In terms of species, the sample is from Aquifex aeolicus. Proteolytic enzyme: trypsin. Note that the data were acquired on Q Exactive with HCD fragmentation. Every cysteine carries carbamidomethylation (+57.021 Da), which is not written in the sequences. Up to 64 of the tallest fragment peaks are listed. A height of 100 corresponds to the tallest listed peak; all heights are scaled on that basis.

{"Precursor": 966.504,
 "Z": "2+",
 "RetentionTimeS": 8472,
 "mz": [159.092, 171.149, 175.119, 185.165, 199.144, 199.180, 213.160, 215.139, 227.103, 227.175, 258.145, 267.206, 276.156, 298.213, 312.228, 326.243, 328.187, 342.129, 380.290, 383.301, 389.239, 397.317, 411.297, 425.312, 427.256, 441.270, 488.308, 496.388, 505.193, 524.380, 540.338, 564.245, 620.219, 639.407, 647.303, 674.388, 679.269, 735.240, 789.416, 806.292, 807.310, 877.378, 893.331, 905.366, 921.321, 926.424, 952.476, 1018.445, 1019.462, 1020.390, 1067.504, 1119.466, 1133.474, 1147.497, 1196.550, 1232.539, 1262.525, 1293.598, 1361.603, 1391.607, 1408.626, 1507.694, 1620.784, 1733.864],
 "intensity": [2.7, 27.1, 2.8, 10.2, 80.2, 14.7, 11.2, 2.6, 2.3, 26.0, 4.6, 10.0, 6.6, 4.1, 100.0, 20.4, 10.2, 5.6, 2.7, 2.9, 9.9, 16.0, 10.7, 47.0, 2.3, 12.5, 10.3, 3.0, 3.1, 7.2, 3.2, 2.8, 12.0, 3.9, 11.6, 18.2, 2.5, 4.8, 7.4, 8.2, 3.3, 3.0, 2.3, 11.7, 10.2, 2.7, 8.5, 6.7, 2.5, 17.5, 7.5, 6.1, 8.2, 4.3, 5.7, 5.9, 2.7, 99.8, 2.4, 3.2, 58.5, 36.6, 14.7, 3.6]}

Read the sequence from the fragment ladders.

Taking the precursor at m/z 966.504 with its charge of 2+, we get a neutral mass of 1930.993 Da.

In the y series, reading runs from the C-terminus and begins at water plus a proton (19.018):
y2 276.156: +257.138 = a gap, perhaps E + K, or R + T
y3 389.239: +113.083 = L/I
y4 488.308: +99.069 = V
y5 674.388: +186.080 = W
y6 789.416: +115.028 = D
y7 952.476: +163.060 = Y
y8 1067.504: +115.028 = D
y9 1196.550: +129.046 = E
y10 1293.598: +97.048 = P
y11 1408.626: +115.028 = D
y12 1507.694: +99.068 = V
y13 1620.784: +113.090 = L/I
y14 1733.864: +113.080 = L/I
Gap between the last y ion and the whole peptide (MH+): 198.14 = tentatively V + V

Reading from the N-terminal end, the b series starts at a proton (1.007):
b2 199.144: +198.137 = tentatively V + V
b3 312.228: +113.084 = L/I
b4 425.312: +113.084 = L/I
b5 524.380: +99.068 = V
b6 639.407: +115.027 = D

Reading, N- to C-terminus: <gap 198.137>LLVDPEDYDWVL<gap 257.138> (unresolved stretches are given as masses). Read L as L or I.

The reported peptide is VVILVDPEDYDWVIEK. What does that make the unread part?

The gap of 198.137 is VV, calculated 198.137.
The gap of 257.138 is EK, calculated 257.138.
The whole peptide comes to 1930.993 Da, against 1930.993 measured.

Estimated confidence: almost certain, 99%
Fragment ions:
276.16 → y2
389.24 → y3
488.31 → y4
674.39 → y5
789.42 → y6
952.48 → y7
1067.50 → y8
1196.55 → y9
1293.60 → y10
647.30 → y10++
1408.63 → y11
1507.69 → y12
1620.78 → y13
1733.86 → y14
199.14 → b2
312.23 → b3
425.31 → b4
524.38 → b5
639.41 → b6
258.15 → y2-H2O
1391.61 → y11-NH3
171.15 → a2
397.32 → a4
496.39 → a5
185.17 → VI-CO internal
199.18 → IL-CO internal
213.16 → VI internal
227.10 → PE internal
227.18 → IL internal
326.24 → VIL internal
328.19 → LVD internal
342.13 → DPE internal
441.27 → ILVD internal
505.19 → PEDY internal
564.25 → YDWV internal
620.22 → PEDYD internal
159.09 → W immonium